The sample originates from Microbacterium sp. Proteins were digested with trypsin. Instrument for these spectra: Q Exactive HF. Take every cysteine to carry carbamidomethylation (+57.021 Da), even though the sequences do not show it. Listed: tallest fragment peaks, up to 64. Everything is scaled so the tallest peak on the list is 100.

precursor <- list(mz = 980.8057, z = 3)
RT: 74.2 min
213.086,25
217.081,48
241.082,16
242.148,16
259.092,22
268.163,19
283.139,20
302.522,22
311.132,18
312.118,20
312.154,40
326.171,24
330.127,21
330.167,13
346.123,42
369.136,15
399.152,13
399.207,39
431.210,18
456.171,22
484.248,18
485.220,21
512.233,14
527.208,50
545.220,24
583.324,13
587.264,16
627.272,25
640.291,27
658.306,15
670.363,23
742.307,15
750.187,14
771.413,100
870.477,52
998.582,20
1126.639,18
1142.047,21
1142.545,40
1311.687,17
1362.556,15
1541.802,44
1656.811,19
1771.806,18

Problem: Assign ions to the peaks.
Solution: {"399.207": "y3", "583.324": "y5", "670.363": "y6", "771.413": "y7", "870.477": "y8", "998.582": "y9", "1126.639": "y10", "1311.687": "y12", "1541.802": "y14", "1656.811": "y15", "1142.047": "y20^2+", "330.167": "b3", "587.264": "b6", "658.306": "b7", "312.154": "b3-H2O", "512.233": "b5-H2O", "640.291": "b7-H2O", "213.086": "int PD", "217.081": "int SE", "241.082": "int EE-H2O", "259.092": "int EE", "312.118": "int EEA-H2O", "326.171": "int PDL", "330.127": "int EEA", "346.123": "int SEE", "627.272": "int PDLWD", "742.307": "int PDLWDD", "1142.545": "y20^2+ 13C"}

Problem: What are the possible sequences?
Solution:
- LSEEAGAPDLWDDTENAQKVTSALSHR (99%)

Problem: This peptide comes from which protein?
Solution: Peptide chain release factor 2 (prfB, A0ACD4BA32, Microbacterium maritypicum), residues 36 to 62.

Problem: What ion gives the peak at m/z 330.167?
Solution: Peak at m/z 330.167, assigned b3: the first 3 residues (LSE), charge 1+.